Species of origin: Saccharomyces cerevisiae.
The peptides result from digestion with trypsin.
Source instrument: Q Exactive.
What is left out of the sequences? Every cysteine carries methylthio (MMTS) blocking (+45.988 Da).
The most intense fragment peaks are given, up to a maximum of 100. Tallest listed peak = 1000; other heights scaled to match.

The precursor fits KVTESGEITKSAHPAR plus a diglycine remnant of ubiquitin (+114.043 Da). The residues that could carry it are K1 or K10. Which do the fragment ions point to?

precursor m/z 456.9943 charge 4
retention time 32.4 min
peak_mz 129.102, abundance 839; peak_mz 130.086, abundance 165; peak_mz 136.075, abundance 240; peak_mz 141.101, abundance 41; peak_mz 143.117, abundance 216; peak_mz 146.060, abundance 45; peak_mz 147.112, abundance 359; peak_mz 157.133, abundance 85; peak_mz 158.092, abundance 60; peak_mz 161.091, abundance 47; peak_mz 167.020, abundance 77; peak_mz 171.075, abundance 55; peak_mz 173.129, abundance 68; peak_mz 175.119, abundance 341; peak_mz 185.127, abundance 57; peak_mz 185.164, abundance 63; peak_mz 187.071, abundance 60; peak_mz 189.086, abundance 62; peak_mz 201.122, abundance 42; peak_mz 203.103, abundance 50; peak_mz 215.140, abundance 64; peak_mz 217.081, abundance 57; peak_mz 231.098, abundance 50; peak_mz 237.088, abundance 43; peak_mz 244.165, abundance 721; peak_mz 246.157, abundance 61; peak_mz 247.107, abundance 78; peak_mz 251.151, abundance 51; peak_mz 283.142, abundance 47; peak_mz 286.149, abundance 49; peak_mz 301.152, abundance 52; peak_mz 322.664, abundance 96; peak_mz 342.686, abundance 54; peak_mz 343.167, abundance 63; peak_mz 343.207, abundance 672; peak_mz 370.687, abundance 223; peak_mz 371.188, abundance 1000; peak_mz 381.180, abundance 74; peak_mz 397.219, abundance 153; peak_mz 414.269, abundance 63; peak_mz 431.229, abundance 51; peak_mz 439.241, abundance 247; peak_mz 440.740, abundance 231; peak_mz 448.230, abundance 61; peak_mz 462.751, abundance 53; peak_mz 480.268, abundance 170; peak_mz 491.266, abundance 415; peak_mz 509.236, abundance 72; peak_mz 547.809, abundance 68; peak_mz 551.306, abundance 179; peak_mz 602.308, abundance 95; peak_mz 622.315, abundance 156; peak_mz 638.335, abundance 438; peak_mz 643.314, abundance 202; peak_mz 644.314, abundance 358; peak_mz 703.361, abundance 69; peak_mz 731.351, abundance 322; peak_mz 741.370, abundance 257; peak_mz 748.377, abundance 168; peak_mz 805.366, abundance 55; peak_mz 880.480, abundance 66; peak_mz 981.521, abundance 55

Compatible with y7²⁺ at 440.740, y8²⁺ at 491.266 and b7 at 731.351: K10. Not compatible: K1. The site turns out to be K10: KVTESGEITK[+114.0429]SAHPAR.

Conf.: 0.90
What each peak is:
y3	343.207
y6	638.335
y8²⁺	491.266
y1	175.119
b7	731.351
y7²⁺	440.740
y5	551.306
y4	480.268
b6	602.308
a7	703.361
y9²⁺	547.809
y7	880.480
y2	246.157
y1-NH3	158.092
y8	981.521